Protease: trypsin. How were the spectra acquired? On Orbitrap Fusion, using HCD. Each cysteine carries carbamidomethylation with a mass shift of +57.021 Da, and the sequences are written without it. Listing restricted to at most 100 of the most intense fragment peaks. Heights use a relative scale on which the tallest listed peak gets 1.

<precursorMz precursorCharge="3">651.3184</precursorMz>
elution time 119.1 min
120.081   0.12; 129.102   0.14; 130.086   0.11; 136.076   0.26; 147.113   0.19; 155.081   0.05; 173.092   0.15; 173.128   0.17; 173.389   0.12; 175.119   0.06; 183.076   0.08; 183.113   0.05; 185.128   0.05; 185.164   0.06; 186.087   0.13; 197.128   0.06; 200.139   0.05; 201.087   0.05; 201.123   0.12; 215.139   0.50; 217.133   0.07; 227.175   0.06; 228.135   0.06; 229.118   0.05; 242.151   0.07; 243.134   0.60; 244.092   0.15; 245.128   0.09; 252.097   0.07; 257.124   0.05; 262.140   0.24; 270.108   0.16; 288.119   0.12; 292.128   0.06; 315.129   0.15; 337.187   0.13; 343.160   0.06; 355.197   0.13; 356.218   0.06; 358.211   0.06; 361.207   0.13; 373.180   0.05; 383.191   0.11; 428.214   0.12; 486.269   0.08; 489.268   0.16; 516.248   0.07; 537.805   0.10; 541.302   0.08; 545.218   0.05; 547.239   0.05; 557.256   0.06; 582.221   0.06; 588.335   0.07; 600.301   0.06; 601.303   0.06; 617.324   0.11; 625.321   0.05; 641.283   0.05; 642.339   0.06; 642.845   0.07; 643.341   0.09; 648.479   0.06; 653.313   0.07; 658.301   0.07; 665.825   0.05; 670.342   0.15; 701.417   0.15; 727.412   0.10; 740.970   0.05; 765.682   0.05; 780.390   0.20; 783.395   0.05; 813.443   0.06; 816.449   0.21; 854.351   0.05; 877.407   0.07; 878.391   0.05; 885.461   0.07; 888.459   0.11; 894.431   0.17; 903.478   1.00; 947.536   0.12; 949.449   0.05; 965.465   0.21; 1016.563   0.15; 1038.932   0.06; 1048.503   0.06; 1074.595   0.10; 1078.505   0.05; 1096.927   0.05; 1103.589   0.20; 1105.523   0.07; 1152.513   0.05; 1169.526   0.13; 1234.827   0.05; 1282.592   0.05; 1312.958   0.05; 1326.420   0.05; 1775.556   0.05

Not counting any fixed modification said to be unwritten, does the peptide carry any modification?
No modification to report.

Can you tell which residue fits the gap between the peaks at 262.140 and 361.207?
Between the peaks lies a gap of 99.067, matching valine (V), for which the residue mass is 99.068.

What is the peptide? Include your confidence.
LEIANELGMSNYQQVDK [confident]

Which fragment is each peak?
y1-H2O 129.102
y1-NH3 130.086
immonium Y 136.076
y1 147.113
a2 215.139
b2 243.134
y2 262.140
ANE internal 315.129
QVD internal 343.160
b3 356.218
y3 361.207
EIAN internal 428.214
y4 489.268
b5 541.302
y5-NH3 600.301
y5 617.324
b6-NH3 653.313
b6 670.342
y6 780.390
y7-NH3 877.407
y7 894.431
y10 1169.526

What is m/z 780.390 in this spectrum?
You are looking at y6 at m/z 780.390, which corresponds to the last 6 residues (YQQVDK), charge 1+.